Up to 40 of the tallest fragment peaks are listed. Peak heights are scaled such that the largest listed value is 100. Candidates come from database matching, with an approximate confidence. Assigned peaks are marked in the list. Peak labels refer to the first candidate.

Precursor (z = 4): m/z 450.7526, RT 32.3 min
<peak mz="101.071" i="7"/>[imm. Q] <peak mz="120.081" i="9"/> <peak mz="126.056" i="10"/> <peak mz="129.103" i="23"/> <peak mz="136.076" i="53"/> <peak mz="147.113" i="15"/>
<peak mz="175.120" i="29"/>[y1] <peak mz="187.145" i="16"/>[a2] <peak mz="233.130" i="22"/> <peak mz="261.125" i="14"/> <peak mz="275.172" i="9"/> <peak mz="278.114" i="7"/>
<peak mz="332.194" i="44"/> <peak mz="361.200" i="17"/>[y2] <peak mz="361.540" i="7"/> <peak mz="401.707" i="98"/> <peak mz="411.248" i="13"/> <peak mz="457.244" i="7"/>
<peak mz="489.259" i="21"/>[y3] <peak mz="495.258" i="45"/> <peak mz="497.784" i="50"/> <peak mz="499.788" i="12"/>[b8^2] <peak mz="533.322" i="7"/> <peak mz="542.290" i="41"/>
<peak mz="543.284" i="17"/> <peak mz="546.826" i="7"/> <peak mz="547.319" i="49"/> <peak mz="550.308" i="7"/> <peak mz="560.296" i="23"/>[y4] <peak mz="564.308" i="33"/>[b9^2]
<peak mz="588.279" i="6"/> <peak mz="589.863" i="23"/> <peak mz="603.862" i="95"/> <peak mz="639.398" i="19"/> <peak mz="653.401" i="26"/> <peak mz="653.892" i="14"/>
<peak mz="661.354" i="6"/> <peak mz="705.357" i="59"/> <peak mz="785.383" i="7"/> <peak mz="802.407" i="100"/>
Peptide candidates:
1. TLKEEIRQEIAQWR [0.90]
Mods: none | Formula: C79H130N24O24 | Matched intensity: 15% | Backbone bonds with an ion: 6 of 13 | Protein's organism: Acididesulfobacillus acetoxydans | Measured neutral mass: 1798.981 Da | Order taken from the database: T1-Q8

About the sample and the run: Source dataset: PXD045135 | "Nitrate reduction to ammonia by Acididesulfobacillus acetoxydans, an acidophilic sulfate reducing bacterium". The origin of the sample is Acididesulfobacillus acetoxydans. Digested with trypsin. Instrument: Orbitrap Exploris 480, HCD.